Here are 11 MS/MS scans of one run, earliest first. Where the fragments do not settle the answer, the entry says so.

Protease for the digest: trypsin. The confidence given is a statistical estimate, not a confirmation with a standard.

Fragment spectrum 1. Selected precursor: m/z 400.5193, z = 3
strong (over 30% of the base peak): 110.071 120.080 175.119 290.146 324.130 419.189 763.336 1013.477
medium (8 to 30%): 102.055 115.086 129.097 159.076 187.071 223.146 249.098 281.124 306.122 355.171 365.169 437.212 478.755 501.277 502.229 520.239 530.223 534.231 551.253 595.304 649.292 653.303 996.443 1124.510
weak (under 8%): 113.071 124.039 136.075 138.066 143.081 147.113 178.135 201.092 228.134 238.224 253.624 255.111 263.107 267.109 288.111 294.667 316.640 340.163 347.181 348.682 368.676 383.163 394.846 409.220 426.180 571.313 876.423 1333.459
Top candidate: GEHINFT[-18.0106]EDR
Confidence: 70%
Not ruled out: GEHINFTE[-18.0106]DR (5%)
The fragments leave the site open.
Assigned peaks, taking the likeliest candidate:
y1 +R	175.119
y2 +D	290.146
y3 +E	419.189
y4 +T[-18.0106]	502.229
y5 +F	649.292
y6 +N	763.336
y7 +I	876.423
y8 +H	1013.477
b2 +GE	187.071
b3 +H	324.130
b4 +I	437.212
b5 +N	551.253
y3-H2O²⁺	201.092
y5-NH3²⁺	316.640
y8-NH3	996.443
y9-H2O	1124.510
b3-H2O	306.122
b5-NH3	534.231
a2	159.076
a4	409.220
parent-NH3³⁺	394.846
internal IN	228.134
internal EH-H2O	249.098
internal EH	267.109
E immonium	102.055
H immonium	110.071
F immonium	120.080

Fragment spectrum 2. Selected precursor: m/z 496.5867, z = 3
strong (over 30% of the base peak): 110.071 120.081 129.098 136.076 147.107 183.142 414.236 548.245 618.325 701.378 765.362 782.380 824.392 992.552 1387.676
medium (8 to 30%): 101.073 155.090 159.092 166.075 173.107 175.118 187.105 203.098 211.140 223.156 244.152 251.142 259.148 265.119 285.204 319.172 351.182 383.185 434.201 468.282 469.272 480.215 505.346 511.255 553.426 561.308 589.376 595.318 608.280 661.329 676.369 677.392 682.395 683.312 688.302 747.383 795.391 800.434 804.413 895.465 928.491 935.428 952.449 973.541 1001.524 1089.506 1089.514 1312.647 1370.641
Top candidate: VGQLHQYLNDSGR at M+1
Confidence: 99%
Calculated monoisotopic mass: 1485.7324 Da
Assigned peaks:
y1 +R	175.118
y3 +SG	319.172
y4 +D	434.201
y5 +N	548.245
y6 +L	661.329
y7 +Y	824.392
y8 +Q	952.449
y9 +H	1089.506
y12 +GQL	1387.676
b12	1312.647
y8-NH3	935.428
y12-NH3	1370.641
b5-H2O²⁺	259.148
Q immonium	101.073
H immonium	110.071
Y immonium	136.076

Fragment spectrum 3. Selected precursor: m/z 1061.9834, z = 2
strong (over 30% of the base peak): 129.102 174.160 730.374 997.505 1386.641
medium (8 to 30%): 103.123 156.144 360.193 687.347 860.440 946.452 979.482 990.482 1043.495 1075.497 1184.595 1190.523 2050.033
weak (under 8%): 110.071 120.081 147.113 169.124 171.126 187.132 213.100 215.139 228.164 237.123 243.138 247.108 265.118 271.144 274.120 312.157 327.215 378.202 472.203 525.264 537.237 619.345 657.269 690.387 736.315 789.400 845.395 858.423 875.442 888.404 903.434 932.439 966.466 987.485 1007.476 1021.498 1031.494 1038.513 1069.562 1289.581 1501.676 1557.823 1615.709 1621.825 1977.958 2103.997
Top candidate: YTLENDPVDETDPESLER at M+1
Confidence: 99%
Calculated monoisotopic mass: 2120.9386 Da
Assigned peaks:
y6	730.374
y7 +D	845.395
y8 +T	946.452
y9 +E	1075.497
y10 +D	1190.523
y11 +V	1289.581
y12 +P	1386.641
y13 +D	1501.676
y14 +N	1615.709
b2 +YT	265.118
b3 +L	378.202
b6 +END	736.315
b8 +PV	932.439
b2-H2O	247.108
b3-H2O	360.193
a2	237.123
internal DPV	312.157
internal LEND	472.203
internal PVDETD	657.269

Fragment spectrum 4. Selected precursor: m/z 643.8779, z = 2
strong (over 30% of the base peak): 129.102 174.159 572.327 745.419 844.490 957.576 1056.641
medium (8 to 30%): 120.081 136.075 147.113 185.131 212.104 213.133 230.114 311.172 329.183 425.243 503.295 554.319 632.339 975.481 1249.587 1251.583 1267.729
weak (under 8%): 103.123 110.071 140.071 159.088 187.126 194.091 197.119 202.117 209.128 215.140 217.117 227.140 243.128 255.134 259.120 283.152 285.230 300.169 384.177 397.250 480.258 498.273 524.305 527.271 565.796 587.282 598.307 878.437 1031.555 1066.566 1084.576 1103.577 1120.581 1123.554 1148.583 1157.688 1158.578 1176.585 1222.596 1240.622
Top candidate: QTVIVIENLTR at M+1
Confidence: 99%
Calculated monoisotopic mass: 1284.7402 Da
Assigned peaks:
y4	503.295
y5 +E	632.339
y6 +I	745.419
y7 +V	844.490
y8 +I	957.576
y9 +V	1056.641
y10 +T	1157.688
b2 +QT	230.114
b3 +V	329.183
b2-H2O	212.104
b3-H2O	311.172
b4-NH3	425.243
b5-NH3	524.305
a2	202.117

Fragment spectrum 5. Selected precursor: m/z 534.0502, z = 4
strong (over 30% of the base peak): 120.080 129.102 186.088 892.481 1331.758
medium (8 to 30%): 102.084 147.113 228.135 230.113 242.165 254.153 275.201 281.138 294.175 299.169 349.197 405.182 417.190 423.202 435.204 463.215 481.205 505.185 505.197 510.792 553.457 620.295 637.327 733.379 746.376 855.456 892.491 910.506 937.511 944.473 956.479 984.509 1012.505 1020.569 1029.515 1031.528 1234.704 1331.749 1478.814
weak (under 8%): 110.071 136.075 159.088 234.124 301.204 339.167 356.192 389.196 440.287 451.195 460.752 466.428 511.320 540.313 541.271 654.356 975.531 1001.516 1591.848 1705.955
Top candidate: ANIQLNFPTLKPYDEIKK at M+1
Confidence: 99%
Calculated monoisotopic mass: 2131.1677 Da
Assigned peaks:
y1 +K	147.113
y7	892.481
y8 +K	1020.569
y8²⁺	510.792
y10 +TL	1234.704
y11 +P	1331.758
y12 +F	1478.814
y14 +LN	1705.955
b2 +AN	186.088
b3 +I	299.169
b5 +QL	540.313
b6 +N	654.356
y1-H2O	129.102
b6-NH3	637.327
internal NIQ	356.192
internal PTLK	440.287
internal PYDEIK	746.376
F immonium	120.080
Y immonium	136.075

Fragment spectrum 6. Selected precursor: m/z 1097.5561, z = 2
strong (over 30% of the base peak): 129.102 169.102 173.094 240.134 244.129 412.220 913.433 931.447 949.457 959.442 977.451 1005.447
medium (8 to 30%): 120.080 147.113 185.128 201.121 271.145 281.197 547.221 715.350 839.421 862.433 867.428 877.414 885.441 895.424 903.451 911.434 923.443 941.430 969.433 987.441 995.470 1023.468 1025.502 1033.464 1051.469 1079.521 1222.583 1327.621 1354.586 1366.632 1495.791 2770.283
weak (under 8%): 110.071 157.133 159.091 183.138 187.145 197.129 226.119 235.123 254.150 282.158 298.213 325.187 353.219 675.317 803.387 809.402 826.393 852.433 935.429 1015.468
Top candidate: AIISGSADFYSNTGALTLPAAPG
Confidence: 90%
Calculated monoisotopic mass: 2193.0954 Da
Precursor mass error: +1.0 ppm
Assigned peaks:
y2 +PG	173.094
y3 +A	244.129
y5 +PA	412.220
b2 +AI	185.128
b3 +I	298.213
b9	862.433
b10 +Y	1025.502
b13 +SNT	1327.621
y3-H2O	226.119
b14-H2O	1366.632
a2	157.133
internal PAA	240.134
internal LPAA	353.219
F immonium	120.080

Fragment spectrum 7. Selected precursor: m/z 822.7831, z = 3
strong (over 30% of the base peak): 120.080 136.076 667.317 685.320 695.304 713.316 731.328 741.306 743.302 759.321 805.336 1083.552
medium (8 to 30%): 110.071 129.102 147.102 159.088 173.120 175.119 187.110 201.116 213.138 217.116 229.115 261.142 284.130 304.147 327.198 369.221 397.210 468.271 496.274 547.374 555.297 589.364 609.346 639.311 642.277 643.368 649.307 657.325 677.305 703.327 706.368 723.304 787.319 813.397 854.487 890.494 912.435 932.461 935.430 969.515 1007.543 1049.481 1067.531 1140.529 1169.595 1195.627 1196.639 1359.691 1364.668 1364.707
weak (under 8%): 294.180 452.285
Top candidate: LPAAVLNAAVDAYINDSVLSHVGR at M+1
Confidence: 85%
Calculated monoisotopic mass: 2464.3074 Da
Assigned peaks:
y1 +R	175.119
y4 +HVG	468.271
y5 +S	555.297
y8 +SVL	854.487
y9 +D	969.515
y10 +N	1083.552
y11 +I	1196.639
y12 +Y	1359.691
b5	452.285
H immonium	110.071
Y immonium	136.076

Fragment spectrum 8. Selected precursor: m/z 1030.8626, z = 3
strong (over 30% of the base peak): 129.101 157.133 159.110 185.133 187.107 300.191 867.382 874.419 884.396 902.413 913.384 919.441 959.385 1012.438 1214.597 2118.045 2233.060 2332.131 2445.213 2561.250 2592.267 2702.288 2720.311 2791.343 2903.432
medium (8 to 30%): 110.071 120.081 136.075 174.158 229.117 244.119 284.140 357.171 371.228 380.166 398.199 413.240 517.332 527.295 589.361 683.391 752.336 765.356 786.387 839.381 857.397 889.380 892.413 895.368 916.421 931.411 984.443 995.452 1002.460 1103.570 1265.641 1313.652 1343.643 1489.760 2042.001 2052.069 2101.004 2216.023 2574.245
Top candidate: SVLAQFLVDAGIRPVSIASYNHLGNNDGY
Confidence: 90%
Calculated monoisotopic mass: 3089.5570 Da
Precursor mass error: +2.9 ppm
Assigned peaks:
y8	889.380
y20	2118.045
y21 +D	2233.060
y22 +V	2332.131
y23 +L	2445.213
y24 +F	2592.267
y25 +Q	2720.311
y26 +A	2791.343
b2 +SV	187.107
b3 +L	300.191
b4 +A	371.228
y20-NH3	2101.004
y21-NH3	2216.023
y23-NH3²⁺	1214.597
y24-H2O	2574.245
H immonium	110.071
F immonium	120.081
Y immonium	136.075

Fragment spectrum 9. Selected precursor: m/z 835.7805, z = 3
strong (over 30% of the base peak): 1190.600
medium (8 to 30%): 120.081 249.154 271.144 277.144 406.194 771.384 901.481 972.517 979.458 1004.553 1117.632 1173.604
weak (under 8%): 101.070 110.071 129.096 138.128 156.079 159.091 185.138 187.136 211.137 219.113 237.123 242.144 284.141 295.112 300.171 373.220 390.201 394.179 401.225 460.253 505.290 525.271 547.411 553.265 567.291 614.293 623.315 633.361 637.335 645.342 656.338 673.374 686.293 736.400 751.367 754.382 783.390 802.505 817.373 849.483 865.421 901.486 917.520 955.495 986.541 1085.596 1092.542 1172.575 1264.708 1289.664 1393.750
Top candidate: FAIDQVVEALKVPLN[+0.9840]NQYSPTR at M+2
Confidence: 75%
Not ruled out: FAIDQVVEALKVPLNNQYSPTR at M+3 (5%)
A deamidated peptide is hard to tell from a heavier isotope of the unmodified one.
Assigned peaks, taking the likeliest candidate:
y3 +PTR	373.220
y4 +S	460.253
y5 +Y	623.315
y6 +Q	751.367
y7 +N	865.421
y10 +PLN[+0.9840]	1190.600
y11 +V	1289.664
b2 +FA	219.113
y10-H2O	1172.575
b6-H2O	656.338
b9-H2O	955.495
Q immonium	101.070
F immonium	120.081

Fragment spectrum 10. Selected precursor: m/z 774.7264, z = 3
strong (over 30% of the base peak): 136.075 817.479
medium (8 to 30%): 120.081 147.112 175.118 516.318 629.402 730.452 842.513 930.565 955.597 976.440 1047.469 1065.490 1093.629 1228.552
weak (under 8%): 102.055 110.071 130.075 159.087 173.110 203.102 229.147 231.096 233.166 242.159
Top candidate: FPDFLTGESAYYLSTLQGAIK at M+1
Confidence: 90%
Calculated monoisotopic mass: 2320.1627 Da
Assigned peaks:
y1 +K	147.112
y5	516.318
y6 +L	629.402
y7 +T	730.452
y8 +S	817.479
y9 +L	930.565
y10 +Y	1093.629
b10	1065.490
b11 +Y	1228.552
b9-H2O	976.440
b10-H2O	1047.469
E immonium	102.055
F immonium	120.081
Y immonium	136.075

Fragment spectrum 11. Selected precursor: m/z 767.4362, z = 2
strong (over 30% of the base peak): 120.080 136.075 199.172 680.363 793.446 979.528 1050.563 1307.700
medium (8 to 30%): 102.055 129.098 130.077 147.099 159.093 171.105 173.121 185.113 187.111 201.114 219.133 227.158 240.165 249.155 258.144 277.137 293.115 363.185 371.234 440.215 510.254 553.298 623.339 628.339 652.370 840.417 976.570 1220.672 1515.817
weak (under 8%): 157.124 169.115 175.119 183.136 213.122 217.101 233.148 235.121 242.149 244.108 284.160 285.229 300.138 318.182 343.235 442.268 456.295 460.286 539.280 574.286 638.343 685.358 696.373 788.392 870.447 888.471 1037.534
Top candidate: no peptide assigned